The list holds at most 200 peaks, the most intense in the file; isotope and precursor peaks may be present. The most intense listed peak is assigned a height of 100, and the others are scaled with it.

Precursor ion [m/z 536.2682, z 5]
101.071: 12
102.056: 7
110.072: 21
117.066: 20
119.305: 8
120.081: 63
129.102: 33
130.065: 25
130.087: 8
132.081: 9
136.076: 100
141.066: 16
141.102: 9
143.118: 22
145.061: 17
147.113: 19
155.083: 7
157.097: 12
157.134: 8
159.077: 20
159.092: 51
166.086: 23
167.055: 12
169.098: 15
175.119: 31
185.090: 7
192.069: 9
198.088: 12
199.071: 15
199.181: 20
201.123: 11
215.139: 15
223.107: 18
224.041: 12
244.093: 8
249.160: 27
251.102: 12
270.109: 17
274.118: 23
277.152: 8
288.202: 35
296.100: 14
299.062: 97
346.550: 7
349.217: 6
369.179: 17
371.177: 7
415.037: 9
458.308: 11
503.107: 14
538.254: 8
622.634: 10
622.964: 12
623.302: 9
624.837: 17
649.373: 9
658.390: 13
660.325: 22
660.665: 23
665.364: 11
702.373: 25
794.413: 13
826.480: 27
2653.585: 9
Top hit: GSAPSWLLDSYHDERHPAAEGLLR
Confidence: strong
Chemical formula: C118H177N35O37
Calculated monoisotopic mass: 2676.3045 Da
Protein: Uncharacterized aromatic compound monooxygenase YhjG (yhjG, O07561)
Species: Bacillus subtilis
Assignments:
ion	m/z
Imm-E	102.056
Imm-H	110.072
a2	117.066
Imm-Y	136.076
b2	145.061
Imm-W	159.092
y1	175.119
b3-H2O	198.088
y2	288.202
internal PAAE	369.179
y4	458.308
y16+++	622.634
y16+++ iso1	622.964
y16+++ iso2	623.302
y11++	624.837
y6	658.390
y17+++	660.325
y17+++ iso1	660.665
b8-H2O	794.413
y8	826.480

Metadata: The origin of the sample is Bacillus subtilis subsp. subtilis str. 168. The sample: strain: 168. Digestion: trypsin. The mass spectrometer used for acquisition was Q Exactive.